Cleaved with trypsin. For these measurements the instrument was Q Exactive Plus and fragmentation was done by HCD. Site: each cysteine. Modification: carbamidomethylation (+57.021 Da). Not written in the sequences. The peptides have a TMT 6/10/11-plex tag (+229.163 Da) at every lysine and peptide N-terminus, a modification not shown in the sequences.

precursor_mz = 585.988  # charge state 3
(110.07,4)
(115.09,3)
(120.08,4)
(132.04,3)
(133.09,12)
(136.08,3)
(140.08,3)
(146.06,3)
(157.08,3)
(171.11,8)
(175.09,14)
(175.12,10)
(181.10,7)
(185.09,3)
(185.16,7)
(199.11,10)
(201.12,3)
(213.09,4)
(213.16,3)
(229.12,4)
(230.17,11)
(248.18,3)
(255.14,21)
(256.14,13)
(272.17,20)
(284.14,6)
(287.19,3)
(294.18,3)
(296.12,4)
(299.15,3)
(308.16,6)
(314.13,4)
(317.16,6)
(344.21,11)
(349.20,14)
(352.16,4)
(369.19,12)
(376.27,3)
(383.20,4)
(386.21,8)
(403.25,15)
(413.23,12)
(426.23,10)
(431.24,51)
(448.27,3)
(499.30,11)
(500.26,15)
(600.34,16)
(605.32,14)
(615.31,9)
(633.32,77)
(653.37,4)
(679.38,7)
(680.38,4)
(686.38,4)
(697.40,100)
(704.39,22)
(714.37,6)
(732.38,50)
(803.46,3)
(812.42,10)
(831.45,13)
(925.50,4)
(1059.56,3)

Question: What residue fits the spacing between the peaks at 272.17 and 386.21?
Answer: The interval measures 114.04 and matches asparagine (N), residue mass 114.04.

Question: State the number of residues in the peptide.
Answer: It has 14 residues.

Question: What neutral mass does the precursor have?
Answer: Using (m/z − 1.00728) × 3, the mass is 1754.942 Da.

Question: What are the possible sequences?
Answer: GGSW(+15.99)VVIDPTINPR
Confidence in the match: 0.90
Competing matches: none found

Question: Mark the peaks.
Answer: 171.11 (internal PT-CO) | 175.12 (y1) | 181.10 (internal PT-H2O) | 185.09 (internal DP-CO) | 185.16 (internal VI-CO) | 199.11 (internal PT) | 201.12 (internal ID-CO) | 213.09 (internal DP) | 213.16 (internal VI) | 229.12 (internal ID) | 230.17 (intact tag) | 255.14 (y2-NH3) | 272.17 (y2) | 287.19 (b1) | 296.12 (internal DPT-H2O) | 314.13 (internal DPT) | 344.21 (b2) | 349.20 (y6++) | 369.19 (y3-NH3) | 386.21 (y3) | 403.25 (a3) | 413.23 (b3-H2O) | 426.23 (internal PTIN) | 431.24 (b3) | 499.30 (y4) | 600.34 (y5) | 605.32 (a4) | 615.31 (b4-H2O) | 633.32 (b4) | 679.38 (y6-H2O) | 697.40 (y6) | 704.39 (a5) | 714.37 (b5-H2O) | 732.38 (b5) | 803.46 (a6) | 812.42 (y7) | 831.45 (b6) | 925.50 (y8) | 1059.56 (b8)

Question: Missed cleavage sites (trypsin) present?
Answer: No site was missed.

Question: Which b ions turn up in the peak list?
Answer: b1, b2, b3, b4, b5, b6 and b8.

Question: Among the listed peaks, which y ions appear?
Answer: y1, y2, y3, y4, y5, y6, y7 and y8.

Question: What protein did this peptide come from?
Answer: Acetyl-CoA carboxylase 1 (Acaca, Q5SWU9), residues 2089 to 2102.